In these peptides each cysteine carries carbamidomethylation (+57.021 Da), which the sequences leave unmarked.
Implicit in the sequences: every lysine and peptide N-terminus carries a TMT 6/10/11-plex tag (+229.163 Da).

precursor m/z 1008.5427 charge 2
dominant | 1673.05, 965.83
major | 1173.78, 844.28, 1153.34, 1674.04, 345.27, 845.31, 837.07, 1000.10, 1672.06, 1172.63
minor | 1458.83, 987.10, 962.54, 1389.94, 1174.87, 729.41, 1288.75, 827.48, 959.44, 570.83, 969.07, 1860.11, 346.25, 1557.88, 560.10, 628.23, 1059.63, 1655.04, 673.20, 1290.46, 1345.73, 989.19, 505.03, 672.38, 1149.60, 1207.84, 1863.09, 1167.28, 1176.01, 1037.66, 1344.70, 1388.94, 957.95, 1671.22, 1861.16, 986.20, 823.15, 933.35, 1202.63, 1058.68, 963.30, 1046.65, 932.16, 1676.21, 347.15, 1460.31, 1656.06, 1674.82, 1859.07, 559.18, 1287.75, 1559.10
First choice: DPWTDNCLLLVIATR
Conf.: 99%
Theoretical neutral mass: 2015.0713 Da; Mass error: -0.2 ppm; Explained intensity: 24%; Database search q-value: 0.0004; Precursor neutral mass: 2015.071 Da; Residues whose order the peaks leave open: P2-W3, C7-L9, L10-R15
Interpreted peaks: b(1) (345.27) | b(3) (628.23) | y(6) (672.38) | b(4) (729.41) | y(14)-H2O²⁺ or b(5)-NH3 (827.48) | b(5) (844.28) | b(5) M+1 (845.31) | y(9) (1058.68) | y(10) (1172.63) | y(11) (1287.75) | b(9) (1344.70) | y(12) (1388.94) | y(13)-NH3 (1557.88) | y(14) (1672.06)

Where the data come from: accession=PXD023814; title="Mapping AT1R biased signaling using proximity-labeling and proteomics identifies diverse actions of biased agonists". Derived from Homo sapiens. Sample conditions: material: cells (streptavidin-enriched proximity-labeled proteins); genotype: doxycycline-inducible AT1R-APEX overexpression; extract: biotin-streptavidin enrichment; method: TMT multiplexed labeling, Orbitrap. enzyme=trypsin. The fragmentation method was CID. Expect fragment mass errors of up to 0.5 m/z.